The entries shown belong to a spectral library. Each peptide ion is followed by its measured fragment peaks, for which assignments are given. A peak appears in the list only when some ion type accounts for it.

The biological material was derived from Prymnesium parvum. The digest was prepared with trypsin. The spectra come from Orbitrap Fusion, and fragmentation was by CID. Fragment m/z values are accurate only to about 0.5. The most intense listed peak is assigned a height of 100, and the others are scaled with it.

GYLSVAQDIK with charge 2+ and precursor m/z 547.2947
947.5 ... 28.9 (b9)
929.5 ... 6.1 (b9-18)
873.6 ... 29.2 (y8)
834.4 ... 8.3 (b8)
760.5 ... 91.3 (y7)
719.4 ... 8.8 (b7)
673.4 ... 28.3 (y6)
591.3 ... 9.2 (b6)
574.3 ... 100.0 (y5)
573.4 ... 11.7 (b6-18)
538.3 ... 44.5 (precursor-18^2+)
520.3 ... 31.5 (b5)
503.3 ... 24.4 (y4)
502.3 ... 41.0 (b5-18)
437.2 ... 26.9 (y8^2+)
421.3 ... 17.6 (b4)
403.2 ... 4.2 (b4-18)
375.3 ... 18.4 (y3)
334.1 ... 33.4 (b3)
260.2 ... 7.5 (y2)
221.1 ... 21.5 (b2)
193.2 ... 17.4 (a2)
Match probability: 99%